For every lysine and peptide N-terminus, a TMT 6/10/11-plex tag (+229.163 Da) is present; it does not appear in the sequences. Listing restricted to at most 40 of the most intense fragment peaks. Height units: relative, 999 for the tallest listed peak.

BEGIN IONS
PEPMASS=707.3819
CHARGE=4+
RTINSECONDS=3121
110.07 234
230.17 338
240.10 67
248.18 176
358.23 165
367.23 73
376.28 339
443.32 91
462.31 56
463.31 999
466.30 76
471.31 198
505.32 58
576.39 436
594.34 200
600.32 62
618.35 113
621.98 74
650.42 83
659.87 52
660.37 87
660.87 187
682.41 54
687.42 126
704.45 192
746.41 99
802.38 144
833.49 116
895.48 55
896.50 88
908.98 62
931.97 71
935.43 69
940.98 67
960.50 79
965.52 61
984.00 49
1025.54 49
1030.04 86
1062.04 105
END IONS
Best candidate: QIM(ox)QVDEHARPQTTLEQLSK
Estimated probability: 0.99
Modified residues: oxidation on M3
Calculated monoisotopic mass: 2825.5111 Da
Cleavages seen: 11 of 19
From protein: Mitochondrial 3-ketoacyl-CoA thiolase-like protein (ACAA2, K9K2H8)
Peaks accounted for: y(2) (463.31), y(3) (576.39), y(1) (376.28), intact tag (230.17), H immonium (110.07), b(2) (471.31), y(4) (704.45), b(1) (358.23), y(4)-NH3 (687.42), y(5) (833.49), b(3) (618.35), b(16)^2 (1062.04), b(4) (746.41), a(2) (443.32), b(6)-CH4SO (896.50), b(6) (960.50), b(14)-H2O^2 (931.97), b(14)^2 (940.98), b(4)-CH4SO (682.41), b(7)-CH4SO (1025.54)

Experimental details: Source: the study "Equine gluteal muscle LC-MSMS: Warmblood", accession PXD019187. Taxon: Equus caballus. Sample details: strain: Warmblood; material: gluteus medius muscle; mixed groups: myofibrillar myopathy and control horses in one TMT10 set; extract: RIPA buffer protein extract, tryptic peptides. Digest: trypsin. MS instrument: Q Exactive HF.